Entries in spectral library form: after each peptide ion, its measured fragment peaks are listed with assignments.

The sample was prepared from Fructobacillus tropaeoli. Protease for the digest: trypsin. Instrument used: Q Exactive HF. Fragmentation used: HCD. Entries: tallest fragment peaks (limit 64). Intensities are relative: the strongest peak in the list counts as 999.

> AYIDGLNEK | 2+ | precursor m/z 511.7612
(55.055 : 13)
(56.050 : 15)
(69.071 : 40)
(70.030 : 13)
(70.066 : 71)
(72.081 : 99)
(74.061 : 36)
(84.045 : 57) = imm E-H2O
(84.081 : 66) = imm K-NH3
(86.097 : 999) = imm L/I
(87.056 : 15) = imm N
(88.040 : 12) = imm D
(101.071 : 50)
(102.056 : 50) = imm E
(110.072 : 42)
(120.081 : 36)
(129.102 : 83) = y1-H2O+
(130.086 : 34) = y1-NH3+
(131.118 : 29)
(136.066 : 18)
(136.076 : 773) = imm Y
(136.088 : 25)
(141.102 : 13)
(147.113 : 61) = y1+
(157.096 : 15)
(175.119 : 36)
(183.113 : 29)
(197.128 : 18)
(199.180 : 19)
(201.124 : 31) = int ID-CO
(207.113 : 836) = a2+
(212.103 : 15)
(212.299 : 174)
(215.139 : 94)
(225.124 : 15)
(228.134 : 20) = int LN
(229.118 : 28) = int ID
(235.107 : 284) = b2+
(240.134 : 13)
(242.151 : 27)
(243.132 : 42)
(244.092 : 47) = int NE
(247.108 : 13)
(249.160 : 74)
(258.144 : 51) = y2-H2O+
(276.154 : 57) = y2+
(285.155 : 17) = int GLN
(286.140 : 59) = int IDG
(290.145 : 13)
(303.723 : 35)
(353.220 : 15)
(355.161 : 17)
(371.228 : 19)
(373.172 : 60) = y3-NH3+
(390.198 : 103) = y3+
(400.182 : 27) = int DGLN
(427.206 : 26)
(503.281 : 22) = y4+
(529.225 : 18)
(543.278 : 13) = y5-NH3+
(556.250 : 13)
(560.303 : 160) = y5+
(675.329 : 208) = y6+
(788.414 : 94) = y7+
Certainty: 0.99

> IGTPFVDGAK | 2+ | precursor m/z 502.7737
(56.050 : 29)
(69.034 : 31)
(69.070 : 49)
(70.066 : 263) = imm P
(72.081 : 160) = imm V
(74.061 : 278) = imm T
(84.045 : 228)
(84.081 : 146) = imm K-NH3
(86.097 : 999) = imm L/I
(101.071 : 35)
(101.108 : 18) = imm K
(102.055 : 16)
(113.071 : 36)
(120.080 : 52) = imm F
(129.102 : 190) = y1-H2O+
(130.086 : 82) = y1-NH3+
(136.076 : 41)
(143.118 : 54) = a2+
(147.113 : 133) = y1+
(153.102 : 63) = b2-H2O+
(157.133 : 18)
(159.077 : 70) = int GT
(166.086 : 23)
(171.113 : 314) = b2+
(171.129 : 17)
(181.097 : 46) = int TP-H2O
(185.128 : 28)
(187.144 : 144)
(199.108 : 17) = int TP
(210.124 : 16)
(215.139 : 36)
(217.133 : 77) = int PF-CO
(218.150 : 30) = y2+
(226.154 : 58)
(227.138 : 42)
(228.134 : 25)
(238.118 : 19)
(244.166 : 18) = a3+
(245.128 : 82) = int PF
(260.197 : 35)
(272.128 : 18)
(272.160 : 67) = b3+
(275.171 : 183) = y3+
(283.141 : 19)
(299.060 : 16)
(303.734 : 62)
(328.165 : 35)
(344.195 : 31) = int PFV
(367.198 : 52) = y7++
(379.206 : 25)
(390.198 : 107) = y4+
(408.717 : 22) = y8-H2O++
(432.249 : 17)
(437.224 : 25) = y9-H2O++
(459.224 : 51) = int PFVD
(489.267 : 129) = y5+
(542.268 : 16)
(573.321 : 19)
(587.285 : 27) = int PFVDGA
(599.280 : 17)
(636.333 : 137) = y6+
(714.513 : 22)
(733.385 : 155) = y7+
(891.454 : 17) = y9+
Certainty: 0.99

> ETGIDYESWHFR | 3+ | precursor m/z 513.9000
(56.050 : 35)
(69.070 : 58)
(70.066 : 77)
(72.081 : 91)
(74.061 : 90) = imm T
(75.056 : 80)
(84.045 : 130) = imm E-H2O
(84.081 : 91)
(86.097 : 999) = imm L/I
(87.056 : 18)
(88.040 : 32) = imm D
(101.071 : 17)
(102.055 : 166) = a1+
(110.071 : 130) = imm H
(120.081 : 51) = imm F
(129.102 : 67)
(130.086 : 15)
(136.076 : 291) = imm Y
(140.070 : 233)
(143.118 : 587) = int GI-CO
(147.113 : 22)
(158.081 : 64)
(159.076 : 17) = int TG
(159.092 : 63) = imm W
(167.081 : 28)
(169.060 : 29)
(171.112 : 99) = int GI
(175.119 : 147) = y1+
(183.114 : 14)
(185.092 : 157)
(195.076 : 127)
(199.071 : 14)
(201.123 : 40) = int ID-CO
(203.102 : 68) = a2+
(208.071 : 14)
(213.087 : 83) = b2-H2O+
(219.114 : 15)
(224.103 : 21)
(229.118 : 31) = int ID
(231.097 : 25) = b2+
(233.092 : 19)
(233.165 : 45)
(251.102 : 476) = int DY-CO
(253.117 : 17)
(261.086 : 15)
(261.158 : 52)
(265.118 : 59) = int YE-CO
(279.097 : 132) = int DY
(286.139 : 75) = int GID
(293.113 : 42) = int YE
(293.161 : 26)
(303.717 : 21)
(322.187 : 157) = y2+
(337.185 : 32)
(355.197 : 130)
(366.684 : 16) = y5++
(380.192 : 14)
(408.137 : 34) = int DYE
(442.220 : 19) = y3-NH3+
(459.245 : 193) = y3+
(570.250 : 18) = y8++
(645.324 : 76) = y4+
(732.355 : 114) = y5+
(861.396 : 37) = y6+
Certainty: 0.99